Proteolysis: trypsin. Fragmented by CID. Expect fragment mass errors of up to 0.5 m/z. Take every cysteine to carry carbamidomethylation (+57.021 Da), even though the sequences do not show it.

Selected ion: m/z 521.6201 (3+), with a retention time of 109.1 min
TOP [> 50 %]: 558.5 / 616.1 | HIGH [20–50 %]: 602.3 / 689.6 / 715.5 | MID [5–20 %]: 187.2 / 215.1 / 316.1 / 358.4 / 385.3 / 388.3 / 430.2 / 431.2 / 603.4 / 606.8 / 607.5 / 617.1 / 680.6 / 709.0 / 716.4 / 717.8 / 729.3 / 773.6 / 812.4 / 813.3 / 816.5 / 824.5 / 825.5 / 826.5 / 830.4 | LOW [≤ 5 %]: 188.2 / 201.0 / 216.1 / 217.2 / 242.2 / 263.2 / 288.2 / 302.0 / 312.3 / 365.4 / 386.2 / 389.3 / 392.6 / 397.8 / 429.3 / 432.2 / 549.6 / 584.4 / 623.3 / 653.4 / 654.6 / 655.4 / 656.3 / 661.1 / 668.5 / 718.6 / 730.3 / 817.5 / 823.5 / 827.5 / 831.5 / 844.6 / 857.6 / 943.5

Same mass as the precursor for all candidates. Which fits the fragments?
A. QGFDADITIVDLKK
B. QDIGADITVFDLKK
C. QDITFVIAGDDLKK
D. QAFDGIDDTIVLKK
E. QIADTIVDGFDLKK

A, i.e. QGFDADITIVDLKK. Looking at matched b and y ions, we get 11 for A, 4 for B, 6 for C, 4 for D and 5 for E.

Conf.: secure, 99%
Peak annotations: 388.3 = y3 | 602.3 = y5 | 715.5 = y6 | 358.4 = y6^2 | 816.5 = y7 | 558.5 = y10^2 | 616.1 = y11^2 | 689.6 = y12^2 | 584.4 = y5-H2O | 606.8 = y11-H2O^2 | 316.1 = b3-NH3 | 430.2 = b4-H2O | 431.2 = b4-NH3 | 729.3 = b7-H2O | 830.4 = b8-H2O | 709.0 = b13^2 or y13-H2O^2 | 389.3 = y3 13C | 432.2 = b4-NH3 13C | 603.4 = y5 13C | 716.4 = y6 13C | 817.5 = y7 13C | 831.5 = b8-H2O 13C